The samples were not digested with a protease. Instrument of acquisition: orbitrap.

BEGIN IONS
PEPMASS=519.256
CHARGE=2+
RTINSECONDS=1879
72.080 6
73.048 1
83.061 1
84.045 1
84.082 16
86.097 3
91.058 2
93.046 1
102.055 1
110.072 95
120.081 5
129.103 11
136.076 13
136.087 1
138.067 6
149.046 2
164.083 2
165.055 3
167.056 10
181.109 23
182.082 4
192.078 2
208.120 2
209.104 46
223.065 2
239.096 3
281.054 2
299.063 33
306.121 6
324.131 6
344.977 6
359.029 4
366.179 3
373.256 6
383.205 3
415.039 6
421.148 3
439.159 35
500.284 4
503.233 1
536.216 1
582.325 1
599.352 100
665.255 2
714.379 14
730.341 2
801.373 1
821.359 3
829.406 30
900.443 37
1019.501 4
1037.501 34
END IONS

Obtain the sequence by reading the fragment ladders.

Precursor m/z 519.256 at 2+ works out to 1036.497 Da neutral mass.

y series, read from the C-terminus, beginning at water plus a proton (19.018):
y? 373.256: +354.238 = unidentified residues
y? 599.352: +226.096 = a gap that could be E + P
y? 714.379: +115.027 = D
y? 829.406: +115.027 = D
y? 900.443: +71.037 = A
Step from the last y ion to MH+: 137.06 = H

We read the b series from the N-terminus, starting from a proton (1.007):
b2 209.104: +208.097 = a gap that could be A + H
b3 324.131: +115.027 = D
b4 439.159: +115.028 = D
b5 536.216: +97.057 = P
b6 665.255: +129.039 = E
b7 821.359: +156.104 = R
From the last b ion to the whole peptide (MH+, less water): 198.14 = tentatively V + V

Partial sequence: HADDPER[198.14 Da].

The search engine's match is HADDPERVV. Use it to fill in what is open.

VV accounts for the 198.14 gap (calc. 198.137).
Calculated mass 1036.494 Da; observed 1036.497 Da.

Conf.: 99%
Identified fragments: 72.080 -> imm(V) | 84.045 -> imm(E-18) | 102.055 -> imm(E) | 110.072 -> imm(H) | 181.109 -> a2 | 209.104 -> b2 | 306.121 -> b3-18 | 324.131 -> b3 | 373.256 -> y3 | 383.205 -> int. PER | 421.148 -> b4-18 | 439.159 -> b4 | 536.216 -> b5 | 582.325 -> y5-17 | 599.352 -> y5 | 665.255 -> b6 | 714.379 -> y6 | 821.359 -> b7 | 829.406 -> y7 | 900.443 -> y8 | 1037.501 -> parent